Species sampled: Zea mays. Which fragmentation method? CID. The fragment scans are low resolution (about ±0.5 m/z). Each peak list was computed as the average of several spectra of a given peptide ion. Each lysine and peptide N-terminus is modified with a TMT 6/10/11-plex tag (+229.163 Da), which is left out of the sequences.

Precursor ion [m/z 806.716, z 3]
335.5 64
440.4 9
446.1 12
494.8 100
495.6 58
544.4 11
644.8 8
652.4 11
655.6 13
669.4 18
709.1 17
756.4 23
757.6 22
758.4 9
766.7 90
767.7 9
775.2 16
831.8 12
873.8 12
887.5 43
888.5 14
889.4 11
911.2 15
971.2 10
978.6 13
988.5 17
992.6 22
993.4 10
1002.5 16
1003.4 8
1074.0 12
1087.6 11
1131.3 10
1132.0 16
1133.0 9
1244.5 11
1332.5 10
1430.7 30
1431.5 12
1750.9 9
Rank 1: ARPDFGDVSGGQDMTGYYPR (99%)
Modifications: only the fixed ones | Chemical formula: C102[13C]4H157N28[15N]O34S | Monoisotopic mass: 2417.1273 Da | Matched intensity: 70% | Backbone bonds with an ion: 11 of 19 | Order taken from the database: A1-D4, F5-D7, T15-G16, P19-R20
Labelled peaks: b4(2+) = 335.5; b2-NH3 = 440.4; b7(2+) = 494.8; b8(2+) = 544.4; b11(2+) = 644.8; b4-NH3 = 652.4; b4 = 669.4; b12(2+) = 709.1; y6 = 756.4; b13(2+) = 766.7; b14(2+) = 831.8; y7 = 887.5; y7 iso1 = 888.5; b16(2+) = 911.2; b7 = 988.5; b17(2+) = 992.6; y8 = 1002.5; y8 iso1 = 1003.4; b18(2+) = 1074.0; b8 = 1087.6; y11 = 1244.5; y13 = 1430.7; y13 iso1 = 1431.5